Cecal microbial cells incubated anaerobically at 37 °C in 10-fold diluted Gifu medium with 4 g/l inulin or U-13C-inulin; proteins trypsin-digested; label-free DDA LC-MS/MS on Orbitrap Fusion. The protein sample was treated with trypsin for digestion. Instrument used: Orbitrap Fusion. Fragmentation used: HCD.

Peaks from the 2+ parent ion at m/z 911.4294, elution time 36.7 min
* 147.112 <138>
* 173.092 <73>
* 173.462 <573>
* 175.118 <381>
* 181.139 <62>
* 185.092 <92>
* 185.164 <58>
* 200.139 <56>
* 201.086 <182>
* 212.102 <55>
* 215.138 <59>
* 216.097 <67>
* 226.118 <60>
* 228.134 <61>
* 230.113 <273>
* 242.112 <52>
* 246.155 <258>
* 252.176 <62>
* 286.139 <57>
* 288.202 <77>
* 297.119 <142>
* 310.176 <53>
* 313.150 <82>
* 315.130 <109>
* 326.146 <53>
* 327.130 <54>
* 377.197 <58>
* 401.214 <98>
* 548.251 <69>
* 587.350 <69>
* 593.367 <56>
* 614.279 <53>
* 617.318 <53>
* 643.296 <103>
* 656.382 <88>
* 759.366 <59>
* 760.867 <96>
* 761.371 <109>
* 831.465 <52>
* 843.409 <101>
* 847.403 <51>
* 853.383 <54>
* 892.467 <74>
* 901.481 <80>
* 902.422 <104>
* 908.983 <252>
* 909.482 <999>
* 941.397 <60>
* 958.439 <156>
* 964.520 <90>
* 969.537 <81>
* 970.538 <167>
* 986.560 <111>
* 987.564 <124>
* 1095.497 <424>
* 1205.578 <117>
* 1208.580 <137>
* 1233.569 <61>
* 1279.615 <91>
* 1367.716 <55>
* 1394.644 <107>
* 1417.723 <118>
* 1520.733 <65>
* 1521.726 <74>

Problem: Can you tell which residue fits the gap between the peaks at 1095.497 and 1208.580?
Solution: For a gap of 113.083, the match is leucine or isoleucine (L/I), with residue mass 113.084.

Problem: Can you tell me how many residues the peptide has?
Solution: 16 residues long.

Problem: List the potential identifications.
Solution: EQGLDAIHDTVHEMAR
Confidence in the match: firm

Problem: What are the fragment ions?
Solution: 175.118 [y1] | 230.113 [a2] | 246.155 [y2] | 286.139 [internal-GLD] | 297.119 [b3-H2O] | 315.130 [b3] | 377.197 [y3] | 548.251 [y9²⁺] | 614.279 [b6] | 643.296 [y5] | 843.409 [y7] | 902.422 [precursor-H2O²⁺] | 958.439 [y8] | 1095.497 [y9] | 1208.580 [y10] | 1279.615 [y11] | 1394.644 [y12]

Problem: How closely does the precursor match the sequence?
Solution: m/z calculated: 911.4310. Resulting error: -1.8 ppm.

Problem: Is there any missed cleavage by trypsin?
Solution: Zero missed sites.